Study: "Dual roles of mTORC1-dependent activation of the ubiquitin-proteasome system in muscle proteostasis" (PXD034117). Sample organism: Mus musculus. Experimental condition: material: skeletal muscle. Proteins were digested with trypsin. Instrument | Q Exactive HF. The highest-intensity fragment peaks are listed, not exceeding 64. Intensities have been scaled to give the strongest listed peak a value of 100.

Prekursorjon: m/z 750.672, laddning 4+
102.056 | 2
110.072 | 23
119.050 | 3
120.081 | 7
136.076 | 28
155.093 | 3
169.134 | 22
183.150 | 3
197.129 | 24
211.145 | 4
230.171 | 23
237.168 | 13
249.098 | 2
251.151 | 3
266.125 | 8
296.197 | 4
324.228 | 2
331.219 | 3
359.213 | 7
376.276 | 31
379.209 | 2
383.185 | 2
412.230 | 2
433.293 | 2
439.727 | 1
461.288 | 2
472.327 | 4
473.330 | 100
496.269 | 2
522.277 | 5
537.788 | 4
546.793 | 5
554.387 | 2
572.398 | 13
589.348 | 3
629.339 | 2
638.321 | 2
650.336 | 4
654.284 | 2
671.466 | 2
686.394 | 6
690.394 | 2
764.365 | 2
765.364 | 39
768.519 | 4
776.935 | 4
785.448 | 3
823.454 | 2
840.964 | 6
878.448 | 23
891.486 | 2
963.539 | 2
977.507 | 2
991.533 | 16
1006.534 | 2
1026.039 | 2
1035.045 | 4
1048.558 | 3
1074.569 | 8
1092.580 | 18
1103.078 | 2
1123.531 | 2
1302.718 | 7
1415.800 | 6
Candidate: [TMT6plex]-EYQDLLTPLLHQTTEGYPVVPK[TMT6plex]
Est. probability: 99%
Modified residues: a TMT 6/10/11-plex tag on the N-terminus and a TMT 6/10/11-plex tag on K22
Elemental formula: C133[13C]8H221N29[15N]2O40
Theoretical neutral mass: 2998.6421 Da
Explained intensity: 88%
Bond coverage: 19 of 21
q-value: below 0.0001
Source protein: Phosphorylase b kinase regulatory subunit beta (Phkb, Q7TSH2)
Position in protein: 379-400
Order not shown by the fragments: P8-L9, T14-E15
Ion assignments:
* 473.330 = y2
* 765.364 = b4
* 376.276 = y1
* 136.076 = imm Y
* 197.129 = int. PV
* 230.171 = intact tag
* 110.072 = imm H
* 878.448 = b5
* 169.134 = int. PV-CO
* 1092.580 = b7
* 991.533 = b6
* 237.168 = y2^2+
* 572.398 = y3
* 266.125 = int. HQ
* 1074.569 = b7-H2O
* 1302.718 = b9
* 359.213 = b1
* 1415.800 = b10
* 840.964 = b12^2+
* 522.277 = b2
* 211.145 = int. PL
* 768.519 = y5
* 296.197 = int. PVV
* 776.935 = b11^2+
* 650.336 = b3
* 1035.045 = b16^2+
* 183.150 = int. PL-CO
* 251.151 = int. LH
* 589.348 = int. PLLHQ
* 331.219 = a1
* 671.466 = y4
* 102.056 = imm E
* 324.228 = int. PLL
* 1006.534 = b15^2+
* 963.539 = a6
* 461.288 = int. PLLH
* 379.209 = int. LHQ
* 891.486 = b13^2+
* 690.394 = int. PLLHQT
* 554.387 = y3-H2O
* 1026.039 = b16-H2O^2+